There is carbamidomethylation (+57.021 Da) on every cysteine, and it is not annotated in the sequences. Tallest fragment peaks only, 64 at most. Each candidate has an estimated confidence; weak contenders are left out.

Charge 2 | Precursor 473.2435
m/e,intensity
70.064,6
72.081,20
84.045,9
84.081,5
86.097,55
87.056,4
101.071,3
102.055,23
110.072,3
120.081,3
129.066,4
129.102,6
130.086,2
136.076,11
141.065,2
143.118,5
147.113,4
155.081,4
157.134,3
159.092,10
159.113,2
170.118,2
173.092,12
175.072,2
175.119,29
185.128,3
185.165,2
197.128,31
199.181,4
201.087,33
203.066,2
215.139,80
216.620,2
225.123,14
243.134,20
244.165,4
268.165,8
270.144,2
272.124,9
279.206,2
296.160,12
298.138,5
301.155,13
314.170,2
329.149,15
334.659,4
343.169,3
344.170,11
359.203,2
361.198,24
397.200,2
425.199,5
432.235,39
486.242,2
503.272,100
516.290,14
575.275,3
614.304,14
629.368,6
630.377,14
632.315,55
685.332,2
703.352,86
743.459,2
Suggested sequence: ELAEAAWR, probability 0.99
Chemical formula: C42H64N12O13
Calculated monoisotopic mass: 944.4716 Da
Explained intensity: 74%
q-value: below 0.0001
Measured neutral mass: 944.472 Da
Stretches of unproven order: E1-L2
What each peak is: {"84.05": "imm E-H2O", "86.10": "imm L/I", "102.06": "a1", "157.13": "LA-CO internal", "159.09": "imm W", "173.09": "AE-CO internal", "175.12": "y1", "185.13": "LA internal", "201.09": "AE internal", "215.14": "a2", "225.12": "b2-H2O", "243.13": "b2", "272.12": "AEA internal", "296.16": "b3-H2O", "314.17": "b3", "344.17": "y2-NH3", "361.20": "y2", "425.20": "b4-H2O", "432.24": "y3", "486.24": "y4-NH3", "503.27": "y4", "614.30": "y5-H2O", "632.32": "y5", "703.35": "y6"}

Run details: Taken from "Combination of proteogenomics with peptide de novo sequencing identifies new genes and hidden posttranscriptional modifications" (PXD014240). The sample is from Sordaria macrospora. Recorded for this sample: strain: R19027 (wild type); genotype: wild type; genome: PRJNA391581; material: mycelium; time: 7 days; medium: BMM liquid medium; method: trypsin digestion, pH 8. Peptides were generated by digestion with trypsin.